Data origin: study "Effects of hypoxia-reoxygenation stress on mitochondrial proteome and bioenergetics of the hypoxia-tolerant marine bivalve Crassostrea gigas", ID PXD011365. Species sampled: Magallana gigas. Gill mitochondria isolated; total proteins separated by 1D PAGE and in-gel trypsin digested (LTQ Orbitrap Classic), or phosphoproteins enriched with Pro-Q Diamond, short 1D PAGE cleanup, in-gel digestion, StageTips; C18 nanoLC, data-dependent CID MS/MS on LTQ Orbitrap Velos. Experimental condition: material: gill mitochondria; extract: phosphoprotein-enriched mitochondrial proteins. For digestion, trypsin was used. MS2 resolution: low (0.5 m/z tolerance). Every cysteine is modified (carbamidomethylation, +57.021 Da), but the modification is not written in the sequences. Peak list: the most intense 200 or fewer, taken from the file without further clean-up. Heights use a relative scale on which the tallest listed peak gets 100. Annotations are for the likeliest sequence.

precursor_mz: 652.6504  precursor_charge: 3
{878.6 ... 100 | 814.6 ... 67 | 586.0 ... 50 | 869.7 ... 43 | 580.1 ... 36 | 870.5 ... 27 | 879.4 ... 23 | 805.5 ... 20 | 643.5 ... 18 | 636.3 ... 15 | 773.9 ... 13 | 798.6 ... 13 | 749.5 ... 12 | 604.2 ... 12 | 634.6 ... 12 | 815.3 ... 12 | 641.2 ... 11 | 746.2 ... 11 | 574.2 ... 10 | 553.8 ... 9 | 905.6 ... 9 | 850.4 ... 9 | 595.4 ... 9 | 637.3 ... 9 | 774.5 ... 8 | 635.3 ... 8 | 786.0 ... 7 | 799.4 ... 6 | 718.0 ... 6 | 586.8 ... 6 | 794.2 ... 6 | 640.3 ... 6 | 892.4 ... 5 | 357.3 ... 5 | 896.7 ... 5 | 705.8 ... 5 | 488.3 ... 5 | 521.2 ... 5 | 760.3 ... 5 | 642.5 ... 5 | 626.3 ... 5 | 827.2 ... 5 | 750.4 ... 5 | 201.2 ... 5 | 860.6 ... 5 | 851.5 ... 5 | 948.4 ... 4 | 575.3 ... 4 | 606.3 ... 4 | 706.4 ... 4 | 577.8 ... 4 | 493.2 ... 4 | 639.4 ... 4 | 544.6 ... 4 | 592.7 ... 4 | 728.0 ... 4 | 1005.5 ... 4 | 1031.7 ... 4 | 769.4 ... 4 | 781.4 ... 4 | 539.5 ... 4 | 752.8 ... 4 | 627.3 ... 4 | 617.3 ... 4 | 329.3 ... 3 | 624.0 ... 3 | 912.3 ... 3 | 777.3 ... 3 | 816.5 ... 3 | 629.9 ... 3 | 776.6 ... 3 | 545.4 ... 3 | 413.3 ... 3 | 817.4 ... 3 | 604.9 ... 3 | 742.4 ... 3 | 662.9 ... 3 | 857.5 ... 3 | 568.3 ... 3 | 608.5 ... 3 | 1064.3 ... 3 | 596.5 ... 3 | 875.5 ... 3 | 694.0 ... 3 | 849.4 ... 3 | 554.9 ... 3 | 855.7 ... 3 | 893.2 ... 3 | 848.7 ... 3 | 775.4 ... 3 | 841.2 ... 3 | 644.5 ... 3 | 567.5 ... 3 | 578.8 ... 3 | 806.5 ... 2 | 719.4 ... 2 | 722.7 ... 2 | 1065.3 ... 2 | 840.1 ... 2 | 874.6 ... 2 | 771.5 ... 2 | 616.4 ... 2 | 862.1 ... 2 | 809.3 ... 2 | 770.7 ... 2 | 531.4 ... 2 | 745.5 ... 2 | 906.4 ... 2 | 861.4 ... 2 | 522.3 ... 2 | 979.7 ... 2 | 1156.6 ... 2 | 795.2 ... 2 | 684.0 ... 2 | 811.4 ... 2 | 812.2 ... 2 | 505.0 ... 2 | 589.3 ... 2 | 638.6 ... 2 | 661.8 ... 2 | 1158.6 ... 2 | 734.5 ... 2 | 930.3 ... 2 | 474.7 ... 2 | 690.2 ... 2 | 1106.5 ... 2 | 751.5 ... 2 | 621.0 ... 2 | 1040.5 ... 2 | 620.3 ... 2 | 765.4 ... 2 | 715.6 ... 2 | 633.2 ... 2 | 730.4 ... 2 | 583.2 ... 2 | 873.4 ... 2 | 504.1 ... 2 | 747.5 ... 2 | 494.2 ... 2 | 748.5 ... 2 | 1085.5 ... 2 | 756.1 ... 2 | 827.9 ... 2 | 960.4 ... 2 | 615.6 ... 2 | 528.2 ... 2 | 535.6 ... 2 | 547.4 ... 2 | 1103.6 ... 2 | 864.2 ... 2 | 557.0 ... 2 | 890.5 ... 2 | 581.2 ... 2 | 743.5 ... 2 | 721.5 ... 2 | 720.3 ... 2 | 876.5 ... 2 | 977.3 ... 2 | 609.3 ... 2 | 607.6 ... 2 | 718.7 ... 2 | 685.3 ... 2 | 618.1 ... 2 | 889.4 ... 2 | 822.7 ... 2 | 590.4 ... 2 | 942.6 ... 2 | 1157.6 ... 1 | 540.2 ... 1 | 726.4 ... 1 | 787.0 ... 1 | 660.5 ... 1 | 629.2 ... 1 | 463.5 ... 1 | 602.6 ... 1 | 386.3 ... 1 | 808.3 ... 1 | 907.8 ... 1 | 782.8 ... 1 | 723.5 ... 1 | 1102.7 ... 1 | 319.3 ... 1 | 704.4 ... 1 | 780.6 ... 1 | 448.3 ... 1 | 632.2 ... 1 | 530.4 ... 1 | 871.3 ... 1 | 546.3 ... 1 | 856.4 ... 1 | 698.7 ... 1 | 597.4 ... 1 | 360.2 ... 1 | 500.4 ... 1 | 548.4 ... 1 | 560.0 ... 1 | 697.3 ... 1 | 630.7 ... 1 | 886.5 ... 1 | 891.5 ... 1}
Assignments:
521.2 → y_4
636.3 → y_5 +D
749.5 → y_6 +I
850.4 → y_7 +T
814.6 → y_14²⁺
878.6 → y_15²⁺ +Q
586.0 → y_15³⁺
201.2 → b_2 +SL
849.4 → b_8
553.8 → b_10²⁺ +KE
604.2 → b_11²⁺ +T
905.6 → b_16²⁺
805.5 → y_14-H2O²⁺
580.1 → y_15-H2O³⁺
595.4 → b_11-H2O²⁺
522.3 → y_4 13C
750.4 → y_6 13C
851.5 → y_7 13C
ID: SLQGCSTDKETIDNFLK
Match probability: 99%
Other possibilities: nothing close
Molecular formula: C82H134N22O31S
Calculated monoisotopic mass: 1954.9306 Da
Intensity explained: 37%
Backbone bonds with an ion: 8 of 16
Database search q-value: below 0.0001
Observed mass: 1954.929 Da
Order not shown by the fragments: S1-L2, G4-D8, K9-E10, N14-L16